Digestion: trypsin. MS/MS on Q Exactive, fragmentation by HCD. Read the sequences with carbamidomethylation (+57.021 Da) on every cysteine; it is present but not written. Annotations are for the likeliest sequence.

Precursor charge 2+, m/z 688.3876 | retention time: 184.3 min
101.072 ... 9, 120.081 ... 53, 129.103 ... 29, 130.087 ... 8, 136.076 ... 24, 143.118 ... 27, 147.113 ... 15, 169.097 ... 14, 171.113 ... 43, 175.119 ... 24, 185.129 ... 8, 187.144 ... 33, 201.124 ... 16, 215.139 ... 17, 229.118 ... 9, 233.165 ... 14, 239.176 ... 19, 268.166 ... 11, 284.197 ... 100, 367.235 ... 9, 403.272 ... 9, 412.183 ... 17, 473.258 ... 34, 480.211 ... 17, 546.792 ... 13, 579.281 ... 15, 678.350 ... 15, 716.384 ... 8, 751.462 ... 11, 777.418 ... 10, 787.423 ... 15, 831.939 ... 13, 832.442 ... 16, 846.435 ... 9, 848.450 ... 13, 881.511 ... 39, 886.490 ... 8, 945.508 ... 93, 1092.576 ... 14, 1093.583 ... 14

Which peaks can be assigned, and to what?
147.11: y1 +K; 480.21: y4 +GEM(+15.99); 579.28: y5 +V; 678.35: y6 +V; 777.42: y7 +V; 848.45: y8 +A; 945.51: y9 +P; 473.26: y9++; 1092.58: y10 +F; 546.79: y10++; 171.11: b2 +GL; 284.20: b3 +L; 129.10: y1-H2O; 130.09: y1-NH3; 881.51: y9-CH4SO; 143.12: a2; 169.10: internal PA; 268.17: internal PAV; 367.24: internal PAVV; 120.08: immonium F; 1093.58: y10 iso1

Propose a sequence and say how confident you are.
GLLFPAVVVGEM(+15.99)K, probability 99%